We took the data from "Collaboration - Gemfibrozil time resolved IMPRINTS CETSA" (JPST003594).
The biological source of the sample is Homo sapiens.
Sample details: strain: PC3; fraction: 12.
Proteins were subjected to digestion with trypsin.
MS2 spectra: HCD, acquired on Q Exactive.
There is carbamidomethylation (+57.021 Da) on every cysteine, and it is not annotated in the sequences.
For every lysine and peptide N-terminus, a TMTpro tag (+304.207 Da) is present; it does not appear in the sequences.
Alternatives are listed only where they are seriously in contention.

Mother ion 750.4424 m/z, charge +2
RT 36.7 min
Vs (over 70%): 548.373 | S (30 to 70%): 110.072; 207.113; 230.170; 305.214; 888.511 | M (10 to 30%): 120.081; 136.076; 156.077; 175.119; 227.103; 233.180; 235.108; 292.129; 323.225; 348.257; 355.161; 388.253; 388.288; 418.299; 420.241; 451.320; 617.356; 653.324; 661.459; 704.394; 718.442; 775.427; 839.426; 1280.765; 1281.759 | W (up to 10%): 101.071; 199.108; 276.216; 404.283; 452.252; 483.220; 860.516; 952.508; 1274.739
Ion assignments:
548.373 → y2
305.214 → cleaved tag
888.511 → b6-CH4SO
775.427 → b5-CH4SO
718.442 → parent-CH4SO^2
451.320 → y1
661.459 → y3
617.356 → b3-CH4SO
704.394 → b4-CH4SO
839.426 → b5
452.252 → b1
101.071 → Q immonium
952.508 → b6
Proposed sequence: M(ox)TQSALPK (high)
Chemical formula: C53[13C]14H116N12[15N]4O19S; Precursor error: +1.9 ppm; Intensity explained: 39%; Bond coverage: 4 of 7; Order not fixed by the main ion series: T2-A5